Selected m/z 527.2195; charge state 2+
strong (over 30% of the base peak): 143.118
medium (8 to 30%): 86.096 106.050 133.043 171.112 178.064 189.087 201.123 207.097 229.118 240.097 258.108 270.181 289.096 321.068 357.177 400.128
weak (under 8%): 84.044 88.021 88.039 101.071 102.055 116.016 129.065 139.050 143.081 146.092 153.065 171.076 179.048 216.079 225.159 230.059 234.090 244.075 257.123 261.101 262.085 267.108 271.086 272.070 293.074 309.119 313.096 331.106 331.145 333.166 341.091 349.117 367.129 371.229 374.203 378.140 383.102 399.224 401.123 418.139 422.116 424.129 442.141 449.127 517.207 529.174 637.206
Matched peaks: y1 at 106.050; y2 at 207.097; y3 at 367.129; b2 at 171.112; b3 at 270.181; b4 at 399.224; y1-H2O at 88.039; y2-H2O at 189.087; y3-H2O at 349.117; y5-H2O at 637.206; a2 at 143.118; a4 at 371.229; internal-VE-CO at 201.123; internal-VE at 229.118; internal-C(cam)T-CO at 234.090; internal-EQ-H2O at 240.097; internal-C(cam)T-H2O at 244.075; internal-EQ at 258.108; internal-QC(cam)-CO at 261.101; internal-C(cam)T at 262.085; internal-QC(cam) at 289.096; internal-C(cam)C(cam)-CO at 293.074; internal-C(cam)C(cam) at 321.068; internal-VEQ at 357.177; internal-EQC(cam)-H2O at 400.128; internal-EQC(cam) at 418.139; internal-C(cam)C(cam)T at 422.116; internal-QC(cam)C(cam) at 449.127; internal-VEQC(cam) at 517.207; imm. E-H2O at 84.044; imm. L/I at 86.096; imm. Q at 101.071; imm. E at 102.055; imm. C(cam) at 133.043
What it could be:
* GIVEQC(cam)C(cam)TS, probability 0.99
Molecular formula: C40H68N12O17S2
Monoisotopic mass: 1052.4267 Da
Precursor mass error: -2.1 ppm
Cleavages seen: 6 of 8
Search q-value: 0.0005

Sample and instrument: The sample was sourced from Homo sapiens. Conditions of this sample: material: conditioned medium; strain: leader subpopulation. Proteolysis: trypsin. Run on Thermo Orbitrap Fusion Lumos Tribrid, fragmented with HCD.